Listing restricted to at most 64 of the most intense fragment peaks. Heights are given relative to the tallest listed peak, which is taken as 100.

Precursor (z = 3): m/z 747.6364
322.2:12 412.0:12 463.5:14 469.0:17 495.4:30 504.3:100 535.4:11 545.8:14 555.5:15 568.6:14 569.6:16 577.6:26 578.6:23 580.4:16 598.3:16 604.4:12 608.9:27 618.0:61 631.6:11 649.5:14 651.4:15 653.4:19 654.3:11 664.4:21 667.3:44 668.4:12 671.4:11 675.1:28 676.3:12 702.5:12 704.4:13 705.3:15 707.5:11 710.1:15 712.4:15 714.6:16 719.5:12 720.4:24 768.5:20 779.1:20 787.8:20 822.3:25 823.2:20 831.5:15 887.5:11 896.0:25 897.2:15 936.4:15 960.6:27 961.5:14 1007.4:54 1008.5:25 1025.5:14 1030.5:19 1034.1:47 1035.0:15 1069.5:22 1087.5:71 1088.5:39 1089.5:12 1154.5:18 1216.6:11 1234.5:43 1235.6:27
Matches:
- HSFTMAM[Oxidation]NAFGDM[Oxidation]TSEEFR: 0.70
- HSFTM[Oxidation]AMNAFGDM[Oxidation]TSEEFR: 0.30
The site of the modification is ambiguous.
Precursor neutral mass: 2239.887 Da
Annotation for the leading candidate: [(322.2, "y_2"), (580.4, "y_4"), (667.3, "y_5"), (1030.5, "y_8"), (1087.5, "y_9"), (1234.5, "y_10"), (618.0, "y_10²⁺"), (653.4, "y_11²⁺"), (604.4, "b_5"), (822.3, "b_7"), (936.4, "b_8"), (1007.4, "b_9"), (504.3, "b_9²⁺"), (1154.5, "b_10"), (577.6, "b_10²⁺"), (787.8, "b_14²⁺"), (831.5, "b_15²⁺"), (896.0, "b_16²⁺"), (960.6, "b_17²⁺"), (1034.1, "b_18²⁺"), (668.4, "y_5+i"), (1008.5, "b_9+i"), (1088.5, "y_9+i"), (1235.6, "y_10+i")]

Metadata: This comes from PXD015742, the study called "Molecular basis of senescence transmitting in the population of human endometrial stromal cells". Species of origin: Homo sapiens. Proteolytic enzyme: trypsin. These spectra were measured on LTQ Orbitrap Velos. MS2 resolution: low (0.5 m/z tolerance).